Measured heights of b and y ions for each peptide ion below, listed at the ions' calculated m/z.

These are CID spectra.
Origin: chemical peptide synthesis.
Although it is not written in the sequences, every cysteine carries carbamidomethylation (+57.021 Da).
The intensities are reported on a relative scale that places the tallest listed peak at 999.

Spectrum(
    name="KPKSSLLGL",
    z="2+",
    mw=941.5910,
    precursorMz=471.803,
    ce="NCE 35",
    masses=[754.482, 814.503, 189.123, 377.745, 406.255, 641.398, 717.451, 226.155, 415.292, 811.504, 302.207, 407.755, 354.250, 441.282, 359.229, 528.314, 589.356, 321.203, 502.324],
    heights=[999, 669, 529, 509, 490, 380, 280, 260, 260, 220, 160, 140, 130, 70, 60, 40, 30, 20, 20],
    ann=["b7", "y8", "y2", "b7^2", "b8^2", "b6", "y7", "b2", "y4", "b8", "y3", "y8^2", "b3", "b4", "y7^2", "b5", "y6", "b6^2", "y5"]
)

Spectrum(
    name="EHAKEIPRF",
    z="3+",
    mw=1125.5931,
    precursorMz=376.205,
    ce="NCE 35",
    masses=[419.240, 430.753, 210.124, 395.235, 354.687, 481.264, 532.324, 267.109, 661.367, 166.086],
    heights=[999, 202, 139, 114, 101, 63, 51, 38, 25, 13],
    ann=["y3", "y7^2", "y3^2", "y6^2", "b6^2", "b8^2", "y4", "b2", "y5", "y1"]
)

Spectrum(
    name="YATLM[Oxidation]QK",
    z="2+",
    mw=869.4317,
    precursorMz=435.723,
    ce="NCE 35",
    masses=[636.339, 235.108, 535.291, 707.376, 422.207, 318.673, 336.155, 724.333, 596.275, 147.113, 275.171],
    heights=[999, 405, 135, 135, 108, 81, 81, 81, 54, 27, 27],
    ann=["y5", "b2", "y4", "y6", "y3", "y5^2", "b3", "b6", "b5", "y1", "y2"]
)

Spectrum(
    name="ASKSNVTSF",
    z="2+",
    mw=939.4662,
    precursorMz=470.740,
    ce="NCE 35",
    masses=[453.234, 587.315, 253.118, 688.362, 354.166, 166.086, 775.394, 388.201, 488.246, 654.309, 374.203, 391.706, 435.222, 567.277, 782.404, 244.627, 869.436, 287.171, 159.076, 294.161, 344.685],
    heights=[999, 490, 400, 390, 380, 360, 350, 150, 140, 70, 60, 60, 40, 40, 40, 30, 30, 20, 10, 10, 10],
    ann=["y4", "b6", "y2", "b7", "y3", "y1", "b8", "b8^2", "b5", "y6", "b4", "y7^2", "y8^2", "y5", "y7", "b5^2", "y8", "b3", "b2", "b6^2", "b7^2"]
)

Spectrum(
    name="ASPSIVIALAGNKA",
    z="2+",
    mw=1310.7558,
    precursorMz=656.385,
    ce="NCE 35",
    masses=[577.351, 611.861, 555.314, 668.398, 852.519, 923.556, 739.435, 460.251, 856.525, 573.336, 389.214, 644.373, 456.245, 757.457, 1094.620, 620.867, 980.578, 485.308, 969.609, 218.150, 332.193, 1153.694, 343.161, 428.766, 1056.641, 1222.715],
    heights=[999, 829, 749, 569, 410, 300, 260, 250, 240, 180, 160, 160, 140, 140, 90, 80, 50, 40, 40, 30, 30, 30, 20, 20, 10, 10],
    ann=["y12^2", "b13^2", "b6", "b7", "b9", "b10", "b8", "y5", "y9", "y6", "y4", "y7", "b5", "y8", "b12", "y13^2", "b11", "y10^2", "y10", "y2", "y3", "y12", "b4", "y9^2", "y11", "b13"]
)

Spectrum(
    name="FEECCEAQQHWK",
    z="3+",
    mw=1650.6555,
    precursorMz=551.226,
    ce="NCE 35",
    masses=[688.280, 753.282, 277.118, 623.758, 333.192, 399.206, 543.743, 470.251, 598.310, 660.243, 726.222, 797.405, 406.161, 463.728, 855.265],
    heights=[999, 260, 100, 90, 30, 30, 30, 20, 20, 20, 20, 20, 10, 10, 10],
    ann=["y10^2", "b11^2", "b2", "y9^2", "y2", "y6^2", "y8^2", "y3", "y4", "b10^2", "b5", "y6", "b3", "y7^2", "b6"]
)

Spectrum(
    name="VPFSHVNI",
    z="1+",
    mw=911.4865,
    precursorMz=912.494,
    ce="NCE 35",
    masses=[667.356, 781.399, 568.288, 569.304, 716.373, 813.425, 482.272, 345.213, 431.229],
    heights=[999, 380, 330, 140, 100, 100, 80, 10, 10],
    ann=["b6", "b7", "b5", "y5", "y6", "y7", "y4", "y3", "b4"]
)

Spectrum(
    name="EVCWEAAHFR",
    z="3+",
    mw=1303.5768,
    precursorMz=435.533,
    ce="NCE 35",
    masses=[458.725, 365.685, 459.246, 538.740, 301.164, 230.127, 265.645, 530.283, 575.228, 229.118, 389.149],
    heights=[999, 729, 599, 559, 220, 30, 20, 20, 20, 10, 10],
    ann=["y7^2", "y6^2", "y3", "y8^2", "y5^2", "y3^2", "y4^2", "y4", "b4", "b2", "b3"]
)

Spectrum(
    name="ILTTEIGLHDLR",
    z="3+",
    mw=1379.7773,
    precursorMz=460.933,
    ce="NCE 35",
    masses=[577.812, 227.175, 288.203, 527.288, 634.354, 412.243, 476.764, 328.223, 540.289, 547.298],
    heights=[999, 90, 70, 60, 50, 40, 20, 10, 10, 10],
    ann=["y10^2", "b2", "y2", "y9^2", "y11^2", "y7^2", "y8^2", "b3", "y4", "b10^2"]
)

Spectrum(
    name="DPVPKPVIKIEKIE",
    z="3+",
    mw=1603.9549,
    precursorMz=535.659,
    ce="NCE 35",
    masses=[647.411, 312.155, 631.366, 1068.666, 696.945, 380.234],
    heights=[999, 86, 86, 86, 57, 29],
    ann=["y11^2", "b3", "y5", "y9", "y12^2", "y6^2"]
)